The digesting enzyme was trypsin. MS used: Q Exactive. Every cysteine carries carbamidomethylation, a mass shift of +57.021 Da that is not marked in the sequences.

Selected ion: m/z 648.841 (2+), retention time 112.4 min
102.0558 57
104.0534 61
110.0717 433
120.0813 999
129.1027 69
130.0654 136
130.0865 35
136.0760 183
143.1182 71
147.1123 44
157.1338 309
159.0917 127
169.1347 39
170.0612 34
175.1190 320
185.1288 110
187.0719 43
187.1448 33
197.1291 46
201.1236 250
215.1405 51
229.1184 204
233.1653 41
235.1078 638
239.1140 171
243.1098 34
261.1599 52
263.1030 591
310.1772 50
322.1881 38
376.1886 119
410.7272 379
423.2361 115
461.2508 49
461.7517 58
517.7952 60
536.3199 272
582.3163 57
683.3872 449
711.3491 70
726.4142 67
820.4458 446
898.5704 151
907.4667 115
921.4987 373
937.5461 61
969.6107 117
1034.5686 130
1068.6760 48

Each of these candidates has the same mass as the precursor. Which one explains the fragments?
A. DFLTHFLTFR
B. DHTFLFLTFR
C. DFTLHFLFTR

(A)
How many b and y ions match? 12 for A, 5 for B and 9 for C.

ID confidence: firm, 99%
Identified fragments:
* 120.0813 = imm F
* 235.1078 = a2
* 263.1030 = b2
* 683.3872 = y5
* 820.4458 = y6
* 110.0717 = imm H
* 410.7272 = y6^2
* 921.4987 = y7
* 175.1190 = y1
* 536.3199 = y4
* 239.1140 = TH internal
* 376.1886 = b3
* 423.2361 = y3
* 517.7952 = y8^2
* 261.1599 = FL internal
* 215.1405 = LT internal
* 461.2508 = y7^2
* 197.1291 = LT-H2O internal
* 233.1653 = FL-CO internal
* 322.1881 = y2
* 187.1448 = LT-CO internal